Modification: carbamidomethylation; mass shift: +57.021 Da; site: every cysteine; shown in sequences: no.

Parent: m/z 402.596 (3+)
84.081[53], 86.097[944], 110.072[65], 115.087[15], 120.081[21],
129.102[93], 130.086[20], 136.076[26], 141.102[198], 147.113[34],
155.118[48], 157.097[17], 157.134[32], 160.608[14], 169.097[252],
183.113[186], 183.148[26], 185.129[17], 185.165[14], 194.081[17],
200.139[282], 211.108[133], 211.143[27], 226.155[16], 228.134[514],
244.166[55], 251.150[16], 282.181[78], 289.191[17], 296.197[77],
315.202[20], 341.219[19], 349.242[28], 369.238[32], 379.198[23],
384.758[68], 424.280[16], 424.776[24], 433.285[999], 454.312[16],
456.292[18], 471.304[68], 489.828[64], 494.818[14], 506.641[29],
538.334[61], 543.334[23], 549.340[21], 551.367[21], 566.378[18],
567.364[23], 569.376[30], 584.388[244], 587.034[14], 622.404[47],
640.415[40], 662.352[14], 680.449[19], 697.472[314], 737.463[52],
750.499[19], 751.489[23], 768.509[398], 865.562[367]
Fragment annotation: 147.113: y1 | 244.166: y2 | 315.202: y3 | 471.304: y4 | 584.388: y5 | 697.472: y6 | 349.242: y6++ | 768.509: y7 | 384.758: y7++ | 865.562: y8 | 433.285: y8++ | 289.191: y8+++ | 489.828: y9++ | 228.134: b2 | 341.219: b3 | 129.102: y1-H2O | 130.086: y1-NH3 | 226.155: y2-H2O | 567.364: y5-NH3 | 680.449: y6-NH3 | 751.489: y7-NH3 | 424.776: y8-NH3++ | 538.334: y10-NH3++ | 211.108: b2-NH3 | 200.139: a2 | 141.102: int. PA-CO | 157.134: int. AI-CO | 169.097: int. PA | 183.148: int. IP-CO | 185.129: int. AI | 211.143: int. IP | 282.181: int. IPA | 454.312: int. AILR | 551.367: int. PAILR | 622.404: int. PAILRA | 84.081: imm(K-NH3) | 86.097: imm(L/I)
Candidates, best first:
* LNIPAILRAPK, 99%
Explained intensity: 86%
Protein: PHD finger protein 14 (PHF14, O94880)
Position in protein: 694-704
Stretches of unproven order: L1-N2

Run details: Sample source (organism): Homo sapiens. Digestion was done with trypsin. Fragmentation technique: HCD.